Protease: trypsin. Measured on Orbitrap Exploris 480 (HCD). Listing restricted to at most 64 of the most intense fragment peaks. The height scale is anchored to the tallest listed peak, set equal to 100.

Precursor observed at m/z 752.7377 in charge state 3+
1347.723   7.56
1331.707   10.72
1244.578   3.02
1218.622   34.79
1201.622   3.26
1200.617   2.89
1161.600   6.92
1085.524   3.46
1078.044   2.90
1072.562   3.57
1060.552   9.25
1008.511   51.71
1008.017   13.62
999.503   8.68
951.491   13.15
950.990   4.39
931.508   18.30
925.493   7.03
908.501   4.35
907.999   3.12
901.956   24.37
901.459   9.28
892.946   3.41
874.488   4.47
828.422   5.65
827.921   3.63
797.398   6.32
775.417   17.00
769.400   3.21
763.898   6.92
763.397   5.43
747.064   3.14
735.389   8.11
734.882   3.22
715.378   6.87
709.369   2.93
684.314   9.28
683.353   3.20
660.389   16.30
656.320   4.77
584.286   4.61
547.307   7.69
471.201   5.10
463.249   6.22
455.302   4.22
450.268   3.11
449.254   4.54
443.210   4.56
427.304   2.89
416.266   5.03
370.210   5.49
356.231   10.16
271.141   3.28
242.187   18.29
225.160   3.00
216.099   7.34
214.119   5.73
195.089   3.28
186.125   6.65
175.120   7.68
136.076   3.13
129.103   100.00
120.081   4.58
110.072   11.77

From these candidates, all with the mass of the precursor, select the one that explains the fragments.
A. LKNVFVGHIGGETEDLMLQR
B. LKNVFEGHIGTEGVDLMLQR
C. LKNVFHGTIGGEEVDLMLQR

B.

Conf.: 99%
Ion assignments:
y11 1218.622
y8 931.508
b2 242.187
y6 775.417
y5 660.389
y18²⁺ 1008.017
H immonium 110.072
y12 1331.707
b3 356.231
y16²⁺ 901.459
y9 1060.552
y18-NH3²⁺ 999.503
y4 547.307
y1 175.120
b8 925.493
y14²⁺ M+1 763.898
y10 1161.600
internal-NV-CO 186.125
b8²⁺ 463.249
internal-NV 214.119
y15²⁺ M+1 828.422
y14²⁺ 763.397
internal-FEGH 471.201
y3 416.266
F immonium 120.081
y7 874.488
y17²⁺ 950.990
b4 455.302
y15²⁺ 827.921
y16-NH3²⁺ 892.946
internal-GH 195.089
y11-H2O M+1 1201.622
y13²⁺ 734.882
b13-NH3²⁺ 683.353
p-NH3³⁺ 747.064
b2-NH3 225.160
a4 427.304
y11-H2O 1200.617